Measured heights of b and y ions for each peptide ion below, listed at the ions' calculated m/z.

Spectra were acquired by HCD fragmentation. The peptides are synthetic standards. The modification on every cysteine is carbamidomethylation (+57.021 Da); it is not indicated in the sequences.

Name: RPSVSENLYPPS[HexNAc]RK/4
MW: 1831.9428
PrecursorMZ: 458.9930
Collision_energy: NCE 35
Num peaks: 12
147.1128 41 y1
254.1611 52 b2
341.1932 100 b3
394.2191 41 y5(2+)
440.2616 87 b4
527.2936 50 b5
656.3362 47 b6
690.3781 31 y4
770.3792 65 b7
787.4308 95 y5
883.4632 15 b8
950.4942 7 y6

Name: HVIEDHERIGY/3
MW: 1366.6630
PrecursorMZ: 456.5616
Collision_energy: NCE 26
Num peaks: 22
182.0812 38 y1
237.1346 53 b2
239.1026 13 y2
350.2187 7 b3
352.1867 21 y3
366.1772 38 b6(2+)
387.6983 49 y6(2+)
430.6985 6 b7(2+)
445.2118 55 y7(2+)
479.2613 20 b4
508.2878 18 y4
508.7491 16 b8(2+)
509.7331 11 y8(2+)
566.2751 100 y9(2+)
593.8018 21 b10(2+)
594.2882 46 b5
615.8093 80 y10(2+)
637.3304 64 y5
731.3471 5 b6
774.3893 10 y6
889.4163 6 y7
1018.4589 6 y8

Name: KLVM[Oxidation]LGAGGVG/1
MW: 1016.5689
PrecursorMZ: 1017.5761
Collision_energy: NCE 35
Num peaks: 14
175.1077 10 y2
232.1292 6 y3
242.1863 52 b2
289.1506 19 y4
341.2547 100 b3
417.2092 81 y6
530.2933 77 y7
601.3742 100 b5
658.3956 55 b6
677.3287 32 y8
729.4327 87 b7
786.4542 39 b8
843.4757 61 b9
942.5441 65 b10

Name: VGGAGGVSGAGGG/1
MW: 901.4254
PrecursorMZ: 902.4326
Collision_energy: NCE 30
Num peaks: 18
190.0822 8 y3
214.1186 9 b3
261.1194 6 y4
285.1557 19 b4
318.1408 7 y5
342.1772 19 b5
399.1987 100 b6
405.1729 66 y6
498.2671 49 b7
504.2412 19 y7
561.2627 15 y8
585.2991 13 b8
618.2842 20 y9
642.3206 12 b9
713.3577 26 b10
746.3428 16 y11
770.3792 12 b11
803.3642 16 y12

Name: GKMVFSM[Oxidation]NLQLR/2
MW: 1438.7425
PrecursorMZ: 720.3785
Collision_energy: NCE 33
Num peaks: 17
175.1190 23 y1
186.1237 87 b2
288.2030 11 y2
317.1642 54 b3
416.2326 34 b4
512.7659 6 y8(2+)
529.3456 8 y4
562.3000 4 y9(2+)
563.3010 8 b5
643.3886 17 y5
650.3331 4 b6
691.8678 6 y11(2+)
790.4240 18 y6
877.4560 55 y7
1024.5244 100 y8
1123.5929 39 y9
1254.6333 31 y10

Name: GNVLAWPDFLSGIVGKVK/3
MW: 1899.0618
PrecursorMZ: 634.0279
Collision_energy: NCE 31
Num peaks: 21
147.1128 6 y1
172.0717 62 b2
246.1812 4 y2
271.1401 40 b3
384.2242 5 b4
431.2976 8 y4
455.2613 4 b5
524.3317 5 y10(2+)
530.3661 9 y5
581.8452 3 y11(2+)
630.3715 100 y12(2+)
643.4501 2 y6
700.4716 9 y7
723.4112 51 y13(2+)
758.9297 15 y14(2+)
787.5036 23 y8
815.4718 16 y15(2+)
900.5877 7 y9
1047.6561 7 y10
1162.6830 6 y11
1259.7358 37 y12

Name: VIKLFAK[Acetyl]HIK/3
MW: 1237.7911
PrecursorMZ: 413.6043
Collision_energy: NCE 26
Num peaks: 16
147.1128 10 y1
213.1598 10 b2
260.1969 7 y2
319.7029 2 y5(2+)
393.2371 6 y6(2+)
397.2558 8 y3
449.7791 10 y7(2+)
454.3388 1 b4
490.3080 3 b8(2+)
513.8266 100 y8(2+)
567.3613 9 y4
570.3686 57 y9(2+)
638.3984 16 y5
785.4669 37 y6
842.5499 1 b7
898.5509 39 y7

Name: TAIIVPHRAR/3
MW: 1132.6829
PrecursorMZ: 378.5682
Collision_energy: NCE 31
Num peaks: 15
173.0921 33 b2
175.1190 18 y1
246.1561 4 y2
270.1617 5 y4(2+)
286.1761 3 b3
318.6881 100 y5(2+)
368.2223 57 y6(2+)
402.2572 5 y3
424.7643 79 y7(2+)
481.3063 96 y8(2+)
516.8249 33 y9(2+)
539.3161 4 y4
636.3688 60 y5
735.4373 9 y6
848.5213 3 y7

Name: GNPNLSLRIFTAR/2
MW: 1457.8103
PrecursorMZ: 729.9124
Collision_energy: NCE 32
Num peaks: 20
172.0717 18 b2
175.1190 100 y1
246.1561 7 y2
269.1244 5 b3
347.2037 11 y3
383.1674 9 b4
438.7743 7 y7(2+)
482.2903 6 y8(2+)
494.2722 16 y4
496.2514 10 b5
538.8324 14 y9(2+)
607.3562 26 y5
644.3802 72 y11(2+)
701.4017 10 y12(2+)
852.4686 12 b8
963.5734 7 y8
1076.6575 4 y9
1112.6211 7 b10
1213.6688 7 b11
1284.7059 37 b12

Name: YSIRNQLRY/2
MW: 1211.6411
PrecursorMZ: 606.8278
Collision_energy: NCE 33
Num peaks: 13
182.0812 3 y1
251.1026 4 b2
338.1823 2 y2
451.2664 2 y3
481.7802 1 y7(2+)
516.2909 11 b8(2+)
520.2878 2 b4
525.2961 100 y8(2+)
579.3250 2 y4
634.3307 1 b5
693.3679 7 y5
762.3893 5 b6
875.4734 5 b7